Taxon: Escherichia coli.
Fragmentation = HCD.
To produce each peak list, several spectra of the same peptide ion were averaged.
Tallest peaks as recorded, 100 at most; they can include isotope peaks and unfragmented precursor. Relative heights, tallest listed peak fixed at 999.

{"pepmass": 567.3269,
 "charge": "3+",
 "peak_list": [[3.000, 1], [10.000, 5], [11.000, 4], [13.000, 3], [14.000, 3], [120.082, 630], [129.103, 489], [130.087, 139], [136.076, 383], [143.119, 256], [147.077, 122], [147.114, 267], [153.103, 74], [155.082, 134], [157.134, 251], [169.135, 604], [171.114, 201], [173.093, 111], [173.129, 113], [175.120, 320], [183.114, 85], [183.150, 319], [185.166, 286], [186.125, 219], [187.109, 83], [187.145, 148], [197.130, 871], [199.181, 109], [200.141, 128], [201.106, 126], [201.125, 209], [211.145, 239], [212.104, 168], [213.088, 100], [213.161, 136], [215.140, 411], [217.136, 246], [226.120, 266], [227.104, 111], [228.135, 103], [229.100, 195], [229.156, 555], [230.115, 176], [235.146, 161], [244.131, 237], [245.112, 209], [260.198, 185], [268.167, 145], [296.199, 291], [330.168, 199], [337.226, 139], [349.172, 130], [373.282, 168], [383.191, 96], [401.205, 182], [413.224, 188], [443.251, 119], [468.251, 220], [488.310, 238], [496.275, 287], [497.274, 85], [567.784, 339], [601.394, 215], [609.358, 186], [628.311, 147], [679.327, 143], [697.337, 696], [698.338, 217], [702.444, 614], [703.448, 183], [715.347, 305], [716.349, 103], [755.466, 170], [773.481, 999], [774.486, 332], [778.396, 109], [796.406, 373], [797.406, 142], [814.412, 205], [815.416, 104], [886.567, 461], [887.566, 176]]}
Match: PMLATGGSVIATIDLLK (prob. 99%)
PTMs: none; Elemental formula: C76H134N18O23S; Matched intensity: 47%; Backbone bonds with an ion: 12 of 16; Source protein: Uracil phosphoribosyltransferase (upp, P0A8F0); Protein's organism: Escherichia coli; Order not fixed by the main ion series: P1-M2, L3-A4, T5-G7
Fragment ions: y1-H2O = 129.103; y1-NH3 = 130.087; y1 = 147.114; y3++ = 187.145; a2 = 201.106; int(ATG-H2O) = 212.104; int(GSV-H2O) = 226.120; b2 = 229.100; int(ATG) = 230.115; int(GSV) = 244.131; y2 = 260.198; int(TID) = 330.168; y3 = 373.282; int(ATID) = 401.205; b4 = 413.224; int(TIDL) = 443.251; y4 = 488.310; y5 = 601.394; b7 = 628.311; b8-H2O = 697.337; b8-H2O iso1 = 698.338; y6 = 702.444; y6 iso1 = 703.448; b8 = 715.347; b8 iso1 = 716.349; y7-H2O = 755.466; y7 = 773.481; y7 iso1 = 774.486; b9-H2O = 796.406; b9-H2O iso1 = 797.406; b9 = 814.412; b9 iso1 = 815.416; y8 = 886.567; y8 iso1 = 887.566